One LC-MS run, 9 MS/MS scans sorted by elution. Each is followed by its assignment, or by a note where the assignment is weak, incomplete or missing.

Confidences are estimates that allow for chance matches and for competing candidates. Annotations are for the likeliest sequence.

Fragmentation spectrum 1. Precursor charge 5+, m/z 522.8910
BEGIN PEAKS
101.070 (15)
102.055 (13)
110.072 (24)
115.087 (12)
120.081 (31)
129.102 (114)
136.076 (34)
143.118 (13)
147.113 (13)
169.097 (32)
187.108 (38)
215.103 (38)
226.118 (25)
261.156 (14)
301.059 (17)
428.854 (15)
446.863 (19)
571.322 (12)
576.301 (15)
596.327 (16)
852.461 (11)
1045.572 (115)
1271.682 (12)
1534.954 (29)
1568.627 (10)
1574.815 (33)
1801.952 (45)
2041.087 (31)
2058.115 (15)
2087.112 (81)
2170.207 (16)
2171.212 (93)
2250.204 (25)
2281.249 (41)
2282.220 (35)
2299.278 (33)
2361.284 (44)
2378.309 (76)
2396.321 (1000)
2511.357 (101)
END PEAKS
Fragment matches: y1 +K 147.11 | y5 576.30 | y13 1574.82 | y17 2058.12 | y18 +I 2171.21 | y19 +Q 2299.28 | y20 +P 2396.32 | y21 +D 2511.36 | b2 +VD 215.10 | y1-H2O 129.10 | y17-NH3 2041.09 | y19-H2O 2281.25 | y19-NH3 2282.22 | y20-H2O 2378.31 | a2 187.11 | int. PQ 226.12 | immonium Q 101.07 | immonium E 102.06
Leading candidate: VDPQIQKVKSQEREQIKSLNDK (confidence 0.90)
Elemental formula: C111H192N34O38
Backbone bonds with an ion: 8 of 21
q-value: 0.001
Protein match: Keratin, type II cytoskeletal 1 (Krt1, P04104)

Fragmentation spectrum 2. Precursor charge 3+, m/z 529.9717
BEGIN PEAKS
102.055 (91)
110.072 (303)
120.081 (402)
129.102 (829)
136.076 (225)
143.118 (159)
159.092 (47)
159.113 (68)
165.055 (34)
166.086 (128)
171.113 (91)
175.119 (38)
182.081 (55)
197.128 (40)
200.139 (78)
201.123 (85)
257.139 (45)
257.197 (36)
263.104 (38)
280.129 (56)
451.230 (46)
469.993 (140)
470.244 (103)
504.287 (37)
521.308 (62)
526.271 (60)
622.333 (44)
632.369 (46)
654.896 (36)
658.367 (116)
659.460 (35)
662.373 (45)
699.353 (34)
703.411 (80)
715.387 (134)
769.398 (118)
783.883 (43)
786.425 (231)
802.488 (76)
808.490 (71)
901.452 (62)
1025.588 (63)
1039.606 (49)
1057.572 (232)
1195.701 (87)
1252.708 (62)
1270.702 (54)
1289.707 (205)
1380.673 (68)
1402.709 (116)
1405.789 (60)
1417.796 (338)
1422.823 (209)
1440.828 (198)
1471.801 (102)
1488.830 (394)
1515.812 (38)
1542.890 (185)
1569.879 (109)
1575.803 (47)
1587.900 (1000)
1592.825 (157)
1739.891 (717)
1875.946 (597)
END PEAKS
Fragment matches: y1 +F 166.09 | y2 +N 280.13 | y4 +KL 521.31 | y5 +H 658.37 | y6 +G 715.39 | y7 +A 786.43 | y8 +D 901.45 | y8(2+) 451.23 | y11 +KFL 1289.71 | y12 +K 1417.80 | y13 +A 1488.83 | b2 +VA 171.11 | b7 802.49 | b11 1195.70 | b12(2+) +L 654.90 | b13 +N 1422.82 | y2-NH3 263.10 | y7-NH3 769.40 | y13-NH3 1471.80 | b13-NH3 1405.79 | a2 143.12 | precursor 1587.90 | immonium H 110.07 | immonium F 120.08
Leading candidate: VAKKFLDAGHKLNF (confidence 0.99)
Elemental formula: C75H118N20O18
Backbone bonds with an ion: 11 of 13
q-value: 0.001
Protein match: Protein disulfide-isomerase A3 (Pdia3, P27773)

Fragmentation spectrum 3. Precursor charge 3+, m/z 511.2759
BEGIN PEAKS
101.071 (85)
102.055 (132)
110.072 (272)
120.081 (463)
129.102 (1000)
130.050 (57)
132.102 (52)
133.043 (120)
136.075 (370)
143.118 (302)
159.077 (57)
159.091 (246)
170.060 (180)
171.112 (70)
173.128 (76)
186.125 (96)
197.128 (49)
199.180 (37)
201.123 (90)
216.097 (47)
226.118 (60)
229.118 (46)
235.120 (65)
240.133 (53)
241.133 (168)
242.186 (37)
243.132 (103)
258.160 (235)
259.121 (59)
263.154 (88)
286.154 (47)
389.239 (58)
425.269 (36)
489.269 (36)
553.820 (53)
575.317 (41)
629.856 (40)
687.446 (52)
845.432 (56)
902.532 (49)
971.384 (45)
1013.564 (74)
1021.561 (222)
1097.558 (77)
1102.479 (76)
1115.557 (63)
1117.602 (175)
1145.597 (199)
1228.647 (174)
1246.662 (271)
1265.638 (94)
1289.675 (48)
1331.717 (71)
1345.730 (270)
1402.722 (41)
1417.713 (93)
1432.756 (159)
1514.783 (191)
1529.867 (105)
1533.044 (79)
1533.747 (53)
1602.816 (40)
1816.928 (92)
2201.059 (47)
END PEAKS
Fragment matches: y1 +L 132.10 | y3 +KE 389.24 | y6 +GKI 687.45 | y8 +SQ 902.53 | y11 +ESQ 1246.66 | y12 +V 1345.73 | b2 +WV 286.15 | y2-H2O 243.13 | y9-NH3 1013.56 | y11-H2O 1228.65 | a2 258.16 | immonium Q 101.07 | immonium E 102.06 | immonium W 159.09
Leading candidate: WVESQSQGKIKEL (confidence 0.99)
Elemental formula: C68H110N18O22
Backbone bonds with an ion: 6 of 12
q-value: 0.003
Protein match: Serpin B12 (Serpinb12, Q9D7P9)

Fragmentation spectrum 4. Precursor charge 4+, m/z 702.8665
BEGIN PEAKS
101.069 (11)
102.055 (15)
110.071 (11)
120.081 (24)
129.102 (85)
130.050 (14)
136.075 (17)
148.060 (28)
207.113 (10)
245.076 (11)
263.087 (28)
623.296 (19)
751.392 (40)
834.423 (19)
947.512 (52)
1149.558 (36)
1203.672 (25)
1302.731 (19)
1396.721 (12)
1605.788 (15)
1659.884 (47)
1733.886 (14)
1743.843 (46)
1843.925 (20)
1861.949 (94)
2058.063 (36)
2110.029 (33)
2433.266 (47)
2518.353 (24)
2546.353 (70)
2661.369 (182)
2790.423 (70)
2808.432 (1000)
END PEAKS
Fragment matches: y1 +E 148.06 | y2 +D 263.09 | y7 834.42 | y10 +SDL 1149.56 | y14 1605.79 | y15 +K 1733.89 | y18 +PVQ 2058.06 | b5 623.30 | b6 +K 751.39 | b8 +PV 947.51 | b10 +QK 1203.67 | b11 +V 1302.73 | b14 +LED 1659.88 | b16 +SD 1861.95 | b21 2433.27 | b22 +I 2546.35 | b23 +D 2661.37 | y1-H2O 130.05 | y2-H2O 245.08 | b16-H2O 1843.93 | a22 2518.35 | precursor 2808.43 | immonium E 102.06 | immonium F 120.08
Leading candidate: FRSTMKPVQKVLEDSDLKKSDIDE (confidence 0.99)
Elemental formula: C121H202N32O42S
Backbone bonds with an ion: 12 of 23
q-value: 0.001
Protein match: Endoplasmic reticulum chaperone BiP (Hspa5, P20029)

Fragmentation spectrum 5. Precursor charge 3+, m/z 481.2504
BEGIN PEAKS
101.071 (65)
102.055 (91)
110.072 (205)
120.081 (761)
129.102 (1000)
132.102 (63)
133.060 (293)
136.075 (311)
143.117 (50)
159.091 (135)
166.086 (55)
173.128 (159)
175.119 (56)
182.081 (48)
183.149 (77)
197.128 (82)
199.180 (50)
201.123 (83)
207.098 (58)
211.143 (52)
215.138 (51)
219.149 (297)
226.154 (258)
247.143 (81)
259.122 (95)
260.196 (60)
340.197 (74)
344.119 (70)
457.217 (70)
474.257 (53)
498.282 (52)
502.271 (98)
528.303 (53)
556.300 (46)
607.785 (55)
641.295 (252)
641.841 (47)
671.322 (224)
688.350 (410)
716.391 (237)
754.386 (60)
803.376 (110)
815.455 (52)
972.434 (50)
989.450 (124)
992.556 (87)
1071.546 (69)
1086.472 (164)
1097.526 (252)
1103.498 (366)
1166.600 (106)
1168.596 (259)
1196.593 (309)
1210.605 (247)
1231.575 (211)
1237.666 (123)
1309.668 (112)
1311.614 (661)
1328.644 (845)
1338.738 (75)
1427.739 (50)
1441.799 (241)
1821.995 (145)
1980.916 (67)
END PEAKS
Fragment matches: y1 +N 133.06 | y4 +RNV 502.27 | y5 +W 688.35 | y6 +D 803.38 | y7 +W 989.45 | y8 +N 1103.50 | y10 +PK 1328.64 | b2 +LP 211.14 | b6 754.39 | b9 +WRN 1210.61 | b10 +V 1309.67 | y5-NH3 671.32 | y7-NH3 972.43 | y8-NH3 1086.47 | y9-NH3(2+) 607.79 | y10-NH3 1311.61 | a2 183.15 | int. PKN 340.20 | int. WRNV 556.30 | immonium W 159.09
Leading candidate: LPKNWDWRNVN (confidence 0.99)
Elemental formula: C66H96N20O17
Backbone bonds with an ion: 9 of 10
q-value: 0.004
Protein match: Cathepsin Z (Ctsz, Q9WUU7)

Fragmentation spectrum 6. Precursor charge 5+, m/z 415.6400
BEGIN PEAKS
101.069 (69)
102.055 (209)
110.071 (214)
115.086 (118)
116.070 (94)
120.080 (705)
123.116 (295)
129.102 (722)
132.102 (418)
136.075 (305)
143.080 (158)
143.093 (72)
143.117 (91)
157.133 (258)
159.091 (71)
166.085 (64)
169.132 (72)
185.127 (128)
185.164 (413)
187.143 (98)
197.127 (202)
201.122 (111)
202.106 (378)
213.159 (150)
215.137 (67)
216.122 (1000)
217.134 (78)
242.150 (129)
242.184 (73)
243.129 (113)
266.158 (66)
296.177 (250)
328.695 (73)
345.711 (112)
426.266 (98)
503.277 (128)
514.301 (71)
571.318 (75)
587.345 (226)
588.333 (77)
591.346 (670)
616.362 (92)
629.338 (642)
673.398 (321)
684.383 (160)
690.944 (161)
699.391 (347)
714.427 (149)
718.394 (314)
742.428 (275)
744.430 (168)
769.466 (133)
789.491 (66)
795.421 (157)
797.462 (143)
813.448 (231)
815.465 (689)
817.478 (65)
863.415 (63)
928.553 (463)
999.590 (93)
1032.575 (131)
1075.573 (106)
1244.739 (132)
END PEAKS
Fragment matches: y1 +L 132.10 | y5 673.40 | y6 +A 744.43 | y7 +A 815.47 | y8 +L 928.55 | y9 +A 999.59 | y11(2+) +EE 629.34 | b2 +VL 213.16 | b7 817.48 | b9 +EE 1075.57 | y5-NH3(2+) 328.70 | a2 185.16 | a7 789.49 | immonium E 102.06 | immonium H 110.07 | immonium F 120.08 | immonium Y 136.08
Leading candidate: VLKKSNFEEALAAHKYLL (confidence 0.90)
Elemental formula: C97H156N24O26
Backbone bonds with an ion: 8 of 17
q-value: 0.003
Protein match: Protein disulfide-isomerase (P4hb, P09103)

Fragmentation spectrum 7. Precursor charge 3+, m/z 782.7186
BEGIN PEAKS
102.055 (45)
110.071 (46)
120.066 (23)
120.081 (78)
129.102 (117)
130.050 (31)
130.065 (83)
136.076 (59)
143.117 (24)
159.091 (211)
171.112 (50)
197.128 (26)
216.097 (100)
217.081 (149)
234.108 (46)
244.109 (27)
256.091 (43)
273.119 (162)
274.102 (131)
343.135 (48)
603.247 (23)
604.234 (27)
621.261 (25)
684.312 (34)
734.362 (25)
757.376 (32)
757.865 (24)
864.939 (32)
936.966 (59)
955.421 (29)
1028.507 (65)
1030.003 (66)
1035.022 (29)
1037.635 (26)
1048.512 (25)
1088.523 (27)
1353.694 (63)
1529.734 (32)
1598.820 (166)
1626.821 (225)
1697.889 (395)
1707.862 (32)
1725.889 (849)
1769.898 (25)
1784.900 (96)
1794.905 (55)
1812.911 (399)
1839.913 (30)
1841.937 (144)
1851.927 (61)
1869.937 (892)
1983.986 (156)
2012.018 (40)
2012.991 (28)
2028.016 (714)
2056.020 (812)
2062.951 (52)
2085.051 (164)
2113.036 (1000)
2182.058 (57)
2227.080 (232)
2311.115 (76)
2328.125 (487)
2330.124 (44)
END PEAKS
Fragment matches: y1 +T 120.07 | y2 +N 234.11 | y6 621.26 | y19 2062.95 | y20(2+) +L 1088.52 | b2 +VA 171.11 | b13 1353.69 | b14(2+) +C(cam) 757.38 | b15 +L 1626.82 | b16 +V 1725.89 | b17 +S 1812.91 | b18 +G 1869.94 | b19 +W 2056.02 | b19(2+) 1028.51 | b20 +G 2113.04 | b21 +N 2227.08 | y1-H2O 102.06 | y2-H2O 216.10 | y2-NH3 217.08 | y3-H2O 273.12 | y3-NH3 274.10 | y6-H2O 603.25 | y6-NH3 604.23 | b16-H2O 1707.86 | b17-H2O 1794.91 | b18-H2O 1851.93 | b20-NH3(2+) 1048.51 | a2 143.12 | a15 1598.82 | a16 1697.89 | a18 1841.94 | a19 2028.02 | a20 2085.05 | int. GW 244.11 | immonium W 159.09
Leading candidate: VALPRSC(cam)PSAGTRC(cam)LVSGWGNT (confidence 0.99)
Elemental formula: C98H160N32O31S2
Backbone bonds with an ion: 11 of 21
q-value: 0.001
Protein match: trypsin (Prss3b, Q9CPN9)

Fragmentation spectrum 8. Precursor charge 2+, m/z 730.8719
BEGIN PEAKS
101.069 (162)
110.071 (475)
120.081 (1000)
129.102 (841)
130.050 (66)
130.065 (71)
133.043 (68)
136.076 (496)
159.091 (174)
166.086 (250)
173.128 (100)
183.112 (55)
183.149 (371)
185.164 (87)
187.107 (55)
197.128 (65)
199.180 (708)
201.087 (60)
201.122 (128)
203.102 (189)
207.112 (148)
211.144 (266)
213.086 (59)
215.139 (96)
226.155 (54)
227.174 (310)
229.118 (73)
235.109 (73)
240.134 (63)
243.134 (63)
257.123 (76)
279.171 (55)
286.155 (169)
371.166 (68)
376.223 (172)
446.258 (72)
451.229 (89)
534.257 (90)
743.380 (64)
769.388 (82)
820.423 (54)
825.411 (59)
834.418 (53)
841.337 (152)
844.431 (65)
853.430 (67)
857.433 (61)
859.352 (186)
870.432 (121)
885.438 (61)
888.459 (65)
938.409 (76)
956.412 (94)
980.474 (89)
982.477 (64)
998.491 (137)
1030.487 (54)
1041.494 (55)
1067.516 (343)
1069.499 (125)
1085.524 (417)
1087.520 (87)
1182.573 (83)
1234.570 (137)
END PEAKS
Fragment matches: y1 +F 166.09 | y2 +I 279.17 | y3 +P 376.22 | y10 1234.57 | b2 +II 227.17 | b6 769.39 | b7 +T 870.43 | b8 +Q 998.49 | b9 +S 1085.52 | b10 +P 1182.57 | y9-H2O 1069.50 | b8-H2O 980.47 | b9-H2O 1067.52 | b9-H2O(2+) 534.26 | a2 199.18 | int. PI-CO 183.15 | int. PI 211.14 | immonium Q 101.07 | immonium H 110.07 | immonium F 120.08
Leading candidate: IIFEEHTQSPIF (confidence 0.50); IIFEEHTQSPLF (confidence 0.50)
The I/L forms fit the peaks equally well.

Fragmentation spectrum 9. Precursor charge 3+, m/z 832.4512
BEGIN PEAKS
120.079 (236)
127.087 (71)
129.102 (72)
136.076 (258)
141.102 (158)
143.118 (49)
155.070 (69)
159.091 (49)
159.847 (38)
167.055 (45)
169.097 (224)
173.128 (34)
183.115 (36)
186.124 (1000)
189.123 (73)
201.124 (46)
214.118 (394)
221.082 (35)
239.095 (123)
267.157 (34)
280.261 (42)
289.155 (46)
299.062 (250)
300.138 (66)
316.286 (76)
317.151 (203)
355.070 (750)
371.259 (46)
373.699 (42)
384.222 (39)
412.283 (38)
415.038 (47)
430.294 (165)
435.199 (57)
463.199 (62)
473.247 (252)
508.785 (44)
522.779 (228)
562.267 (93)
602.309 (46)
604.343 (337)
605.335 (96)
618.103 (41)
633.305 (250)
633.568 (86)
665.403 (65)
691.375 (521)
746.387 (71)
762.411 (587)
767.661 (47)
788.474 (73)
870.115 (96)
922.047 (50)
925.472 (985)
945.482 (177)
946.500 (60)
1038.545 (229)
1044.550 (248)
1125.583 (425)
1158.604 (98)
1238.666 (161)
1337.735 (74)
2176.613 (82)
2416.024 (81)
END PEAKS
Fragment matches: y2 +GI 189.12 | y6 604.34 | y7 +S 691.38 | y8 +A 762.41 | y9 +Y 925.47 | y10 +L 1038.55 | y11 +S 1125.58 | y12 +L 1238.67 | y13 +V 1337.74 | b2 +NV 214.12 | b11 1158.60 | b20-NH3(2+) 1044.55 | a2 186.12 | int. PA-CO 141.10 | int. PA 169.10 | int. LS-CO 173.13 | int. LS 201.12 | int. PAM 300.14 | int. AIQA 384.22 | int. PAMY 463.20 | int. PAMYV 562.27 | int. PAMYVA 633.31 | immonium Y 136.08
Leading candidate: NVPAMYVAIQAVLSLYASGRTTGI (confidence 0.90)
Elemental formula: C112H183N29O33S
Backbone bonds with an ion: 10 of 23
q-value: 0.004

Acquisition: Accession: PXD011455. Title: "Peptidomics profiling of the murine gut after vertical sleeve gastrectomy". The sample under study is from Mus musculus. The study asks whether raised plasma GLP-1 and PYY after bariatric surgery come from changes in gut hormone production. Peptides were profiled in stomach, intestinal regions and pancreas of mice after vertical sleeve gastrectomy or sham surgery. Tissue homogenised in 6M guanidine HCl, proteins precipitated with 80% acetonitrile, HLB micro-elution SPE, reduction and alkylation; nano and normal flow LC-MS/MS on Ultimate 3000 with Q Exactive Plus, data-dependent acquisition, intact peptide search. Digestion: none; peptides measured without protease treatment.